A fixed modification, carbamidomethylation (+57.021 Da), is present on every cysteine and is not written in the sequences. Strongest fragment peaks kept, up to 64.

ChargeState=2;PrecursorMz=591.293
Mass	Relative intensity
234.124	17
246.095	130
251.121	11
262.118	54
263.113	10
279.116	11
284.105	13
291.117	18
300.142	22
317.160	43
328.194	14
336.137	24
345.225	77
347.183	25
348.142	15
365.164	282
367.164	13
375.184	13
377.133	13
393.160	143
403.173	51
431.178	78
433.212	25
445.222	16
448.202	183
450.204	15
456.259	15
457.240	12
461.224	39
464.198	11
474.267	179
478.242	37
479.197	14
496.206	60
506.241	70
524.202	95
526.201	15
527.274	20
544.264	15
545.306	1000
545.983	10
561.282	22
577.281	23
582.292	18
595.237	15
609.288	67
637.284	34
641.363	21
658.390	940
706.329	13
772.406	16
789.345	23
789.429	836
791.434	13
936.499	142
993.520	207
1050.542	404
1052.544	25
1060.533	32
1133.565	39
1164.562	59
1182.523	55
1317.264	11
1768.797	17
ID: MGGFMIAEVAR, probability 0.99
Mods: none
Molecular formula: C51H84N14O14S2
Order not shown by the fragments: V9-R11
What each peak is:
| m/z | ion |
|---|---|
| 251.121 | int(FM-CO) |
| 262.118 | int(GGF) |
| 279.116 | int(FM) |
| 336.137 | int(GFM) |
| 345.225 | y3 |
| 365.164 | a4 |
| 393.160 | b4 |
| 456.259 | y4-H2O |
| 457.240 | y4-NH3 |
| 474.267 | y4 |
| 496.206 | a5 |
| 524.202 | b5 |
| 545.306 | y5 |
| 582.292 | precursor-H2O++ |
| 609.288 | a6 |
| 637.284 | b6 |
| 641.363 | y6-NH3 |
| 658.390 | y6 |
| 772.406 | y7-NH3 |
| 789.429 | y7 |
| 936.499 | y8 |
| 993.520 | y9 |
| 1050.542 | y10 |

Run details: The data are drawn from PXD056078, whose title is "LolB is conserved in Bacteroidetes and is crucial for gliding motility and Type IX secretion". The sample was obtained from Flavobacterium johnsoniae. Protein digestion was performed with trypsin. MS instrument: timsTOF Pro.